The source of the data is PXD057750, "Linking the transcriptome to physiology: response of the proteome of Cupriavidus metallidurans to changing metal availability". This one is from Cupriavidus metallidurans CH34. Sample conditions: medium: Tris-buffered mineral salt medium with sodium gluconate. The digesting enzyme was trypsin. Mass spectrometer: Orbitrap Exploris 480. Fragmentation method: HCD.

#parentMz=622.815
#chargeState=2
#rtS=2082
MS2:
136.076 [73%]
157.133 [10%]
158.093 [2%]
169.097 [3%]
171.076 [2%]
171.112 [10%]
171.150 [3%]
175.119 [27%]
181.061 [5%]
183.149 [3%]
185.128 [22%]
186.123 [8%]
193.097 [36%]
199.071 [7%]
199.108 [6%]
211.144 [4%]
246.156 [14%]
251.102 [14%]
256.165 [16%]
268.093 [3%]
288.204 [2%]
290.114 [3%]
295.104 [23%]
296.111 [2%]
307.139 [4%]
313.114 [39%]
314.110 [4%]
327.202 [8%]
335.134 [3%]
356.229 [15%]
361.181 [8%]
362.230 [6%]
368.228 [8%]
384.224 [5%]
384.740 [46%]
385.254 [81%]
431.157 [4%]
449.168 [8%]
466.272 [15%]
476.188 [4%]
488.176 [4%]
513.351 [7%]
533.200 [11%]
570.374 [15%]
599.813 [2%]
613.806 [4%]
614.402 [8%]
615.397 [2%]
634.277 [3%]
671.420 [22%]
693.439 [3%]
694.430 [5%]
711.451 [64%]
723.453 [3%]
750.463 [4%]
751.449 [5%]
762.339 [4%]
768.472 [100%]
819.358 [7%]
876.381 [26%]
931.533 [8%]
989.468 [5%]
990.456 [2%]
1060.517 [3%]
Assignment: LAALGGGAGTN[+0.9840]DAR (prob. 95%)
PTMs: deamidation on N11; Formula: C50H85N17O20; Calculated monoisotopic mass: 1243.6157 Da; Share of listed intensity explained: 17%; Taxon: Cupriavidus metallidurans
Annotation: a2 = 157.133, y1-NH3 = 158.093, y1 = 175.119, b2 = 185.128, y2 = 246.156, b3 = 256.165, y3 = 361.181, precursor-H2O(2+) = 613.806, y6 = 634.277, y8 = 762.339, y9 = 819.358, y10 = 876.381, y11 = 989.468